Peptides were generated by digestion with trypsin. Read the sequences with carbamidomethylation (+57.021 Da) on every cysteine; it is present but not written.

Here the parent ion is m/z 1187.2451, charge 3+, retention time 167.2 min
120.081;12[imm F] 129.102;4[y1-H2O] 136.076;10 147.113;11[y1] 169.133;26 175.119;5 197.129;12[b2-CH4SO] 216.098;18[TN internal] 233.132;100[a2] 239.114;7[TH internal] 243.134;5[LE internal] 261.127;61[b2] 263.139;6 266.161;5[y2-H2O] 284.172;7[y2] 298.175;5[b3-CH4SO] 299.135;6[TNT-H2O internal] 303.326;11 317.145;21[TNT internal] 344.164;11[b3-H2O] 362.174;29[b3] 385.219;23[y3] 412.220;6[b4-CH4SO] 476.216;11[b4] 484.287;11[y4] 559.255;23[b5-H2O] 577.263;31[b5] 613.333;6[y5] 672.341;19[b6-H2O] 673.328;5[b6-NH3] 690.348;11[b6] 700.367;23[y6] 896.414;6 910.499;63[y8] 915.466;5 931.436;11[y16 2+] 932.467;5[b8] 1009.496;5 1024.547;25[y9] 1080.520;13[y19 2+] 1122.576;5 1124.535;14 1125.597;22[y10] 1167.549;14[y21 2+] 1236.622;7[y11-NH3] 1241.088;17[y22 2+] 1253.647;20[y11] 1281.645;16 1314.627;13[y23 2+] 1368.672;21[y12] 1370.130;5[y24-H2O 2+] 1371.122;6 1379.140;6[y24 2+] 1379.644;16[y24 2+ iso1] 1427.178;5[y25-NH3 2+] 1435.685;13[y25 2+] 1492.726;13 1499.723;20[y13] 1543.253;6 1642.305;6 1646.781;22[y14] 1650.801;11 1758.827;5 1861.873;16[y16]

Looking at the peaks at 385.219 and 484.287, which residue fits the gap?
The two peaks differ by 99.068; this matches valine (V), residue mass 99.068.

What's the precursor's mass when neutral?
The value is 3558.713 Da, the product of (m/z − 1.00728) and 3.

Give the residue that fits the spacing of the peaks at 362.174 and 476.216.
The gap is 114.042, which matches asparagine (N), residue mass 114.043.

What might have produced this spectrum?
M[+15.9949]ITNTILEFFSSGQLSQFMDQTNPLSEVTHK
Certainty: secure

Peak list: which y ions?
y1, y2, y3, y4, y5, y6, y8, y9, y10, y11, y12, y13, y14, y16, y19, y21, y22, y23, y24 and y25.

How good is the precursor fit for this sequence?
The error is +3.5 ppm relative to the theoretical m/z of 1187.2410.

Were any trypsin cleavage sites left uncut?
No site was missed.